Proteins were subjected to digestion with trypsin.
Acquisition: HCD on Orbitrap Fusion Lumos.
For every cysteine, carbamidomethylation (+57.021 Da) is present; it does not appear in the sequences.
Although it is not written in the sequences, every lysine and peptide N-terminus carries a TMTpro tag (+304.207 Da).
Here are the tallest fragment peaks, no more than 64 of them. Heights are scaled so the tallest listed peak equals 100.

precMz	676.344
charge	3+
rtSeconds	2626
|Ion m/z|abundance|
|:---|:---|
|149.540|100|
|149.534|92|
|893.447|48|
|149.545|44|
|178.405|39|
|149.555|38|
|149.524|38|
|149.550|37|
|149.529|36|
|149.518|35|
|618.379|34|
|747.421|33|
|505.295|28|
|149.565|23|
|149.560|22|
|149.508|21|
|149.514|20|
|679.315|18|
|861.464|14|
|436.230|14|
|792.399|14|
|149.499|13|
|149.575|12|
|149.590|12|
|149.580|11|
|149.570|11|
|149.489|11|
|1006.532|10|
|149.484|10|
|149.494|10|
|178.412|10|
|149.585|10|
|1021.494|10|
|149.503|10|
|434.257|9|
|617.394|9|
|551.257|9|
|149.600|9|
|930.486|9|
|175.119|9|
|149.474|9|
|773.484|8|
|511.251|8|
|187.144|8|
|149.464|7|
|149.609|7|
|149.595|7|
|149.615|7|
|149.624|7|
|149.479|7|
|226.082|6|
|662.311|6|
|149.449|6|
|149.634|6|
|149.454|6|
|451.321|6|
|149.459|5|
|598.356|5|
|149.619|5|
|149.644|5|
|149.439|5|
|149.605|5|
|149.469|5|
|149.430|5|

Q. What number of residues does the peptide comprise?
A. Number of residues: 14.

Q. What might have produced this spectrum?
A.
1. EALENCITLQDFNR	99%

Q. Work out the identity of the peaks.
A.
y1 175.119
y3 436.230
y4 551.257
y5 679.315
y6 792.399
y7 893.447
y8 1006.532
b1 434.257
b2 505.295
b3 618.379
b4 747.421
b5 861.464
b6 1021.494

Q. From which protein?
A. Condensin complex subunit 3 (NCAPG, Q9BPX3), residues 504 to 517.

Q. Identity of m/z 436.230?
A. The signal at m/z 436.230 is annotated y3: the last 3 residues (FNR), charge 1+.

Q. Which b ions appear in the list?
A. b1, b2, b3, b4, b5 and b6.

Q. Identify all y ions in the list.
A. y1, y3, y4, y5, y6, y7 and y8.